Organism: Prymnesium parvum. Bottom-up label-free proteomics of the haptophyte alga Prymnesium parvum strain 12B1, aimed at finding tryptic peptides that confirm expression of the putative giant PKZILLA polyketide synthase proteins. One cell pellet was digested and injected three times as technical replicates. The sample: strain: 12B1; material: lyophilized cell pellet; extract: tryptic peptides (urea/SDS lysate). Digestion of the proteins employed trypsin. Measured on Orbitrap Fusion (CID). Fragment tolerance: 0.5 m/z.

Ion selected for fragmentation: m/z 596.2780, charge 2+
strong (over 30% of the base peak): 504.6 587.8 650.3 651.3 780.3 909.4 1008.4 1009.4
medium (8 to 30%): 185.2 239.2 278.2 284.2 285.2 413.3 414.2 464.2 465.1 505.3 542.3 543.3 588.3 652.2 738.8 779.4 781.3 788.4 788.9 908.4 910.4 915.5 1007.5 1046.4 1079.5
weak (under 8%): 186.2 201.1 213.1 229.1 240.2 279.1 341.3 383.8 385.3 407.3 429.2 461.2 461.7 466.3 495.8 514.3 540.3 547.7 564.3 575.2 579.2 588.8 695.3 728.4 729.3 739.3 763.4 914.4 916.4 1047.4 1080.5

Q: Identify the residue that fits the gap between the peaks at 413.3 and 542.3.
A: Gap: 129.0 | Match: glutamate (E) | Residue mass: 129.0

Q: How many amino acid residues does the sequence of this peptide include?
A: Residues: 11.

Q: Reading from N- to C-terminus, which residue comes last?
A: That is lysine (K).

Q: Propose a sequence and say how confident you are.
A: IAVEEGEGEMK, 0.99

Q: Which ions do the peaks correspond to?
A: 185.2 [b2] | 278.2 [y2] | 284.2 [b3] | 385.3 [a4] | 407.3 [y3] | 413.3 [b4] | 464.2 [y4] | 504.6 [y9^2+] | 514.3 [a5] | 542.3 [b5] | 575.2 [y5-18] | 587.8 [prec-18^2+] | 650.3 [y6] | 728.4 [b7] | 779.4 [y7] | 908.4 [y8] | 914.4 [b9] | 1007.5 [y9]

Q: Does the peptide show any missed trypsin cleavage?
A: It has none.

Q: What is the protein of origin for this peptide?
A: rRNA 2'-O-methyltransferase fibrillarin (AB1Y20_006430, A0AB34J2Q3), residues 170 to 180.